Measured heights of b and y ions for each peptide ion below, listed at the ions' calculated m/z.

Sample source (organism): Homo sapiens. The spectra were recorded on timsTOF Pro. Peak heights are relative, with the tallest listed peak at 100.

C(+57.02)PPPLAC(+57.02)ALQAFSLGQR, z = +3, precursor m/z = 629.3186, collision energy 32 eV
355.143 53 b3+
360.199 97 y3+
452.196 67 b4+
473.283 54 y4+
560.315 100 y5+
565.280 37 b5+
636.317 91 b6+
707.383 94 y6+
766.406 43 y14++
778.421 62 y7+
796.348 36 b7+
814.932 57 y15++
867.385 42 b8+
906.479 75 y8+
980.469 42 b9+
1019.563 25 y9+
1090.600 42 y10+
1108.528 36 b10+
1179.565 25 b11+

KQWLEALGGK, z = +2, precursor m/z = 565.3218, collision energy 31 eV
257.161 62 b2+
261.156 69 y3+
374.240 34 y4+
443.240 9 b3+
445.277 79 y5+
556.324 100 b4+
574.320 43 y6+
685.367 40 b5+
687.404 52 y7+
756.404 39 b6+
869.488 50 b7+
873.483 35 y8+
983.531 9 b9+
1001.541 34 y9+

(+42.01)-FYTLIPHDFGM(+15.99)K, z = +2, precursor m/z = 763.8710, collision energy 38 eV
294.148 15 y2+
351.170 21 y3+
353.150 35 b2+
454.197 100 b3+
498.238 62 y4+
567.281 71 b4+
613.265 17 y5+
680.365 3 b5+
750.324 8 y6+
847.377 74 y7+
914.477 3 b7+
960.461 24 y8+
1073.545 21 y9+
1174.593 18 y10+
1176.572 8 b9+

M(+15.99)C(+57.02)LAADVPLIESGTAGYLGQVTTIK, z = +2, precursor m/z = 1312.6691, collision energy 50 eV
308.073 79 b2+
361.245 33 y3+
421.157 56 b3+
462.292 54 y4+
492.194 73 b4+
563.232 17 b5+
678.259 74 b6+
689.419 17 y6+
746.441 54 y7+
777.327 87 b7+
874.380 19 b8+
987.464 61 b9+
1022.588 40 y9+
1079.609 36 y10+
1100.548 14 b10+
1150.647 33 y11+
1229.590 100 b11+
1395.748 29 y14+
1524.790 39 y15+
1545.729 47 b15+

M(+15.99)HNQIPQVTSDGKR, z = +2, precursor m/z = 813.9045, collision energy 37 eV
360.235 22 y3+
399.145 22 b3+
527.203 39 b4+
640.287 100 b5+
663.342 44 y6+
737.340 36 b6+
762.410 31 y7+
865.398 17 b7+
987.522 38 y9+
1100.606 8 y10+
1342.707 8 y12+

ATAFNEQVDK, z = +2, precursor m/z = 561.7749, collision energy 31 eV
244.129 21 b3+
262.140 31 y2+
361.208 32 y3+
489.267 38 y4+
618.309 49 y5+
732.352 100 y6+
762.342 14 b7+
861.410 28 b8+
879.421 79 y7+
950.458 98 y8+
1051.505 27 y9+

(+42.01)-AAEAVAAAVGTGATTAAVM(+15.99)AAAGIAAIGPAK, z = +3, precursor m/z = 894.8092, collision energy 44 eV
314.135 30 b3+
315.203 19 y3+
372.224 44 y4+
385.172 100 b4+
484.240 46 b5+
485.308 16 y5+
555.277 74 b6+
556.345 11 y6+
626.314 43 b7+
627.382 14 y7+
628.855 16 y14++
697.352 55 b8+
740.466 20 y8+
750.416 13 y17++
796.420 17 b9+
797.488 18 y9+
836.459 8 y19++
853.441 20 b10+
868.525 24 y10+
939.562 26 y11+
944.004 14 y22++
954.489 3 b11+
993.538 3 y23++
1010.599 27 y12+
1064.575 10 y25++
1082.548 3 b13+
1100.094 10 y26++
1157.635 10 y13+
1256.703 8 y14+
1327.740 12 y15+
1398.777 7 y16+
1499.825 10 y17+

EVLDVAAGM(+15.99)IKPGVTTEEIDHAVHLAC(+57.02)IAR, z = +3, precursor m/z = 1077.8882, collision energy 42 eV
519.271 27 y4+
574.311 40 y10++
590.308 48 y5+
627.335 100 b6+
688.367 78 y12++
698.372 60 b7+
703.392 44 y6+
755.393 36 b8+
840.451 49 y7+
939.519 39 y8+
967.991 42 y17++
1010.556 45 y9+
1015.513 24 b10+
1109.076 50 y20++
1111.554 50 b21++
1165.618 29 y21++
1338.683 42 y25++